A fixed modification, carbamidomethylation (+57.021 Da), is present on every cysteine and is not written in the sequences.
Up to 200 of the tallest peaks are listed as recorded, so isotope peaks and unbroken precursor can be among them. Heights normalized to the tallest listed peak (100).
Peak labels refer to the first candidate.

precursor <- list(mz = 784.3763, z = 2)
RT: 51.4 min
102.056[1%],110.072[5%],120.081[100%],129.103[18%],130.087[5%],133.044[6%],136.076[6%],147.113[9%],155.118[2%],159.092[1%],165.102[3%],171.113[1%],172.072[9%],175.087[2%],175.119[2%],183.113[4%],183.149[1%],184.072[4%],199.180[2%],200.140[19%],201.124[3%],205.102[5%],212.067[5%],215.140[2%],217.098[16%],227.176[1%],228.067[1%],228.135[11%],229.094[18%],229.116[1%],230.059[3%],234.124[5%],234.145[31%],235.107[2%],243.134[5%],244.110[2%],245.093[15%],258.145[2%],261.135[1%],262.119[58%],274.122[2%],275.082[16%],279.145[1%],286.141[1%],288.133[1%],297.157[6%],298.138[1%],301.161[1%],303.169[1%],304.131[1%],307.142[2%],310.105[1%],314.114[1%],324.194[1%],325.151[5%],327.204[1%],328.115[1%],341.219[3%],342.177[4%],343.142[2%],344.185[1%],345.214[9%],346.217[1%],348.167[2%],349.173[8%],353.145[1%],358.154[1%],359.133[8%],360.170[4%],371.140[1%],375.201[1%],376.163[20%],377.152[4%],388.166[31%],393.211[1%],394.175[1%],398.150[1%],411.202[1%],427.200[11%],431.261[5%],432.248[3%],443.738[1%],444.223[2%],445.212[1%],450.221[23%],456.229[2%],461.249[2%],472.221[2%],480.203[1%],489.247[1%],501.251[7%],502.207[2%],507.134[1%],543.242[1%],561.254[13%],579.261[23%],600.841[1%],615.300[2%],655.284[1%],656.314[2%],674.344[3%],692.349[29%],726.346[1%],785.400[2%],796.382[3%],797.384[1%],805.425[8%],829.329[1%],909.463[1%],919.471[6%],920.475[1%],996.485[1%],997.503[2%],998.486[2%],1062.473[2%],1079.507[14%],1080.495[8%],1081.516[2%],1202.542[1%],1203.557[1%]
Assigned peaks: y1 +K (147.113), y2 +S (234.145), y3 +D (349.173), y4 +T (450.221), y5 +E (579.261), y6 +I (692.349), y7 +I (805.425), y8 +N (919.471), y9 +C (1079.507), b2 +FN (262.119), b3 +N (376.163), b4 +I (489.247), y1-H2O (129.103), y1-NH3 (130.087), y5-H2O (561.254), y6-H2O (674.344), y9-NH3 (1062.473), b2-H2O (244.110), b2-NH3 (245.093), b3-H2O (358.154), b3-NH3 (359.133), b4-NH3 (472.221), a2 (234.124), a3 (348.167), a4 (461.249), int(II-CO) (199.180), int(NI-CO) (200.140), int(IE-CO) (215.140), int(II) (227.176), int(NI) (228.135), int(IE) (243.134), int(IC) (274.122), int(CN) (275.082), int(NII) (341.219), int(IET) (344.185), int(NIC) (388.166), int(ICNI) (501.251), int(NNIC) (502.207), Imm-E (102.056), Imm-F (120.081), Imm-C(cam) (133.044), y8 isotope (920.475)
Proposed sequence: FNNICNIIETDSK
Reliability: confident, 99%
Runners-up: nothing close
Mass error: +2.1 ppm | Neutral mass: 1566.738 Da | Order not shown by the fragments: F1-N2
Looks chimeric with: NGGLDLSLGGSYSPTK, 2+, precursor 783.40. Ions: b2 (172.072), b3 (229.094), b4 (342.177), y3 (345.214), y4 (432.248), y8 (796.382)

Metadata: Protease for the digest: trypsin. The instrument used was Q Exactive.